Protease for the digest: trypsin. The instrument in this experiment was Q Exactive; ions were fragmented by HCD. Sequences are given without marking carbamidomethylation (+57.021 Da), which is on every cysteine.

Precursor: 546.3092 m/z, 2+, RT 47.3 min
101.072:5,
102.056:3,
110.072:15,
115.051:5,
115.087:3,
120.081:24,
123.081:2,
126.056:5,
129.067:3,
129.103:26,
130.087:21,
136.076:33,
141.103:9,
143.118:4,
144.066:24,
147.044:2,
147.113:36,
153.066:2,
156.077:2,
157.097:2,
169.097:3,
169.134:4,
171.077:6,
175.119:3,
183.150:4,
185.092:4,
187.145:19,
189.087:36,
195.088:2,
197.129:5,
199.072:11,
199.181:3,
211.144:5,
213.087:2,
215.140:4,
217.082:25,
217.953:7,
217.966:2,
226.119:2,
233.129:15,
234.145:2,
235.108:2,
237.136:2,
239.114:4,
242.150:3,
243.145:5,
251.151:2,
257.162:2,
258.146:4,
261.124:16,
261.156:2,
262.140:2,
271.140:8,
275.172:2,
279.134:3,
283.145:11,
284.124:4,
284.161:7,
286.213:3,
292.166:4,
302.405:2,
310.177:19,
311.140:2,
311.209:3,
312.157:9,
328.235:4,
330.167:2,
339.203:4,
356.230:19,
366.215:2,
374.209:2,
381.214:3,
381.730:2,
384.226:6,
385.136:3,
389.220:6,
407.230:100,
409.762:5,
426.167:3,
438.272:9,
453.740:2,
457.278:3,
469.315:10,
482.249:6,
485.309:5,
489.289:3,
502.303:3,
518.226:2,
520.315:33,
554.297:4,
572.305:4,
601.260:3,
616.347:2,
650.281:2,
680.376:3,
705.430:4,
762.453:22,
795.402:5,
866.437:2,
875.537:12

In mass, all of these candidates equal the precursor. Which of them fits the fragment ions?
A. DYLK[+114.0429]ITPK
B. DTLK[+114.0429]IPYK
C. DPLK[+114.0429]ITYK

Option B. Matched b and y ions stand at 2 for A, 11 for B and 3 for C.

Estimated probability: 0.99
Annotated peaks: y1 at 147.113 | y2 at 310.177 | y3 at 407.230 | y4 at 520.315 | y5 at 762.453 | y5^2 at 381.730 | y6 at 875.537 | y6^2 at 438.272 | b2 at 217.082 | b3 at 330.167 | b4 at 572.305 | y1-H2O at 129.103 | y1-NH3 at 130.087 | y2-H2O at 292.166 | y3-H2O at 389.220 | y4-H2O at 502.303 | b2-H2O at 199.072 | b3-H2O at 312.157 | b4-H2O at 554.297 | a2 at 189.087 | int. IP-CO at 183.150 | int. TL-CO at 187.145 | int. TL-H2O at 197.129 | int. IP at 211.144 | int. TL at 215.140 | int. PY-CO at 233.129 | int. PY at 261.124 | int. LK[+114.0429]-CO at 328.235 | int. LK[+114.0429] at 356.230 | int. IPY at 374.209 | int. TLK[+114.0429] at 457.278 | int. LK[+114.0429]I at 469.315 | int. K[+114.0429]IPY at 616.347 | Imm-Y at 136.076